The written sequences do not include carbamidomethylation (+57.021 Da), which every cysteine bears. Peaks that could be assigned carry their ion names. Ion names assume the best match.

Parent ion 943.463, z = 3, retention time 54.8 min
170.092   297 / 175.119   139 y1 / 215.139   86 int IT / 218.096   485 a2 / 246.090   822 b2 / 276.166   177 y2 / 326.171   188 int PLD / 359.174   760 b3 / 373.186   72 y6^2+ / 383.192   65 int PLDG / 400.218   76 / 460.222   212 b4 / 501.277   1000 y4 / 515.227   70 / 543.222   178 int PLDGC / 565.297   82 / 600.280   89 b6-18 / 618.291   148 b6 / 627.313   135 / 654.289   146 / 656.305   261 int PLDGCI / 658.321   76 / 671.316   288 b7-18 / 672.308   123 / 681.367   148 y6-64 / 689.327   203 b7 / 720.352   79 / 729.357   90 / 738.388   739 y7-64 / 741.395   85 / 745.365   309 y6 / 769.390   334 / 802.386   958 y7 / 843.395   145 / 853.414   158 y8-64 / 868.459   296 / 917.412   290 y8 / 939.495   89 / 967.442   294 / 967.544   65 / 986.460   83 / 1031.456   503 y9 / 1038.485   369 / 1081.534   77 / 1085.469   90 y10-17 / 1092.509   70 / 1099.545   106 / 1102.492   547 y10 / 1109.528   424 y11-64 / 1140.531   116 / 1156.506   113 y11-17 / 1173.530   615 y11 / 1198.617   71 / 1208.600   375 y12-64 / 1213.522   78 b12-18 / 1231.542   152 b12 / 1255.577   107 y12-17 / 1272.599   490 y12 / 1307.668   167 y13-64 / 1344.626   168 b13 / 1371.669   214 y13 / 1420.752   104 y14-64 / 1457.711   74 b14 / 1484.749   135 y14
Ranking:
  NMITGTAPLDGCILVVAANDGPM(+15.99)PQTR (0.99)
Mods: oxidation on M23 | Intensity explained: 78% | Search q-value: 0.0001 | Residues whose order the peaks leave open: N1-M2, G5-T6, P8-C12, P22-M23, P24-Q25

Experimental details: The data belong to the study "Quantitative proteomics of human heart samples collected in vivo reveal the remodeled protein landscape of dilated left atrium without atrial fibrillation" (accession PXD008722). organism=Homo sapiens. Sample conditions: material: right atrium biopsy; clinical group: mitral valve regurgitation; fraction: 2. The peptides result from digestion with trypsin. The peptide ions were fragmented by HCD; the mass spectrometer was Q Exactive.